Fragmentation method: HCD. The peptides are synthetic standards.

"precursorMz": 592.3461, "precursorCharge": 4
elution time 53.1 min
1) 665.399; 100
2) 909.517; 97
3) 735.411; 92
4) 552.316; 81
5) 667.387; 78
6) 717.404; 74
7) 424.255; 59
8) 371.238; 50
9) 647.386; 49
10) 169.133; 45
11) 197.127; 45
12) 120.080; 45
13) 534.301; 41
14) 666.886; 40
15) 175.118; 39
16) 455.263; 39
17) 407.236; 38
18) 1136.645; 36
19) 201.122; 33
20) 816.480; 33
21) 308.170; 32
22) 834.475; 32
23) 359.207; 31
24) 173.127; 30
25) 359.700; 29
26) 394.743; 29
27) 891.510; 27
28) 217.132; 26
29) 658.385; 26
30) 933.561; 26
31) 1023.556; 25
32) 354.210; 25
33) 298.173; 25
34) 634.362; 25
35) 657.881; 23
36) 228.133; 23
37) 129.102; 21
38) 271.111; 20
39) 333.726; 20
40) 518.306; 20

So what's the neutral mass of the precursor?
2365.355 Da, found by subtracting 1.00728 from the m/z and multiplying the difference by 4.

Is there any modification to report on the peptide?
No, there is none to report.

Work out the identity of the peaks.
y1 +R 175.118, y4 +YTL 552.316, y5 +I 665.399, y7 +PF 909.517, y7^2+ 455.263, y8 +N 1023.556, y9 +L 1136.645, y11^2+ +PV 666.886, y12^2+ +T 717.404, y14^2+ +VV 816.480, b3 +AVH 308.170, b4 +V 407.236, b6 +LN 634.362, b7 +T 735.411, b8 +V 834.475, b9 +V 933.561, y3-18 371.238, y4-18 534.301, y5-18 647.386, y7-18 891.510, y11-18^2+ 657.881, y11-17^2+ 658.385, b7-18^2+ 359.207, b7-17^2+ 359.700, internal PV-28 169.133, internal TV-28 173.127, internal PV 197.127, internal TV 201.122, internal LN 228.133, internal VTP 298.173, internal PVLN 424.255, F immonium 120.080

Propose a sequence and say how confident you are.
AVHVLNTVVTPVLNPFIYTLR
Certainty: confident